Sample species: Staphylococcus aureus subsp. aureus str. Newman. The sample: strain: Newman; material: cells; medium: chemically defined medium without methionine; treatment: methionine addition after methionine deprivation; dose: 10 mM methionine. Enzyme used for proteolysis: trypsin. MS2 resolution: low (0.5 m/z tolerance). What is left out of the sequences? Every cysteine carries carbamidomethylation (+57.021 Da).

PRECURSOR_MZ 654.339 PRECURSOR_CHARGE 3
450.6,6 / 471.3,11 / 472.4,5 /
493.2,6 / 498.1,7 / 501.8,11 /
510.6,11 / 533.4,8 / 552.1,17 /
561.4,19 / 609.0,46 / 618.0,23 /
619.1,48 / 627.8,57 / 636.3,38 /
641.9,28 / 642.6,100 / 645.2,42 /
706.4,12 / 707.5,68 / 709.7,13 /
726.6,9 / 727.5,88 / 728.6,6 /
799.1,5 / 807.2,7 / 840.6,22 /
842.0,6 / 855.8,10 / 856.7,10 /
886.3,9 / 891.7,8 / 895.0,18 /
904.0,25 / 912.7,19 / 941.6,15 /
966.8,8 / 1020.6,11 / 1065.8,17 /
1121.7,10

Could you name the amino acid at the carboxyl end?
Lysine, symbol K.

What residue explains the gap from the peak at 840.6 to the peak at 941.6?
Subtraction gives 101.0, which matches the residue mass of threonine (T) (101.0).

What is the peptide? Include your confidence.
{"K[Label:13C(6)15N(2)]IDNDLPSETLNDETIK[Label:13C(6)15N(2)]": "99%"}

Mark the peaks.
y(6)+ 727.5 | b(6)+ 707.5 | y(11)++ 627.8 | y(11)-H2O++ 619.1 | b(11)-H2O++ 609.0 | b(16)++ or y(16)-H2O++ 904.0 | b(11)++ 618.0 | y(7)+ 840.6 | b(10)++ 561.4 | y(8)+ 941.6 | y(8)++ 471.3 | b(9)+ 1020.6 | y(15)++ 856.7 | b(10)+ 1121.7 | b(8)+ 891.7 | y(6)+ M+1 728.6 | y(14)++ 799.1

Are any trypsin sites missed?
No missed sites.

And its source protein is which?
Putative acetyltransferase SAV2555 (SAV2555, Q7A2K9), residues 183 to 199.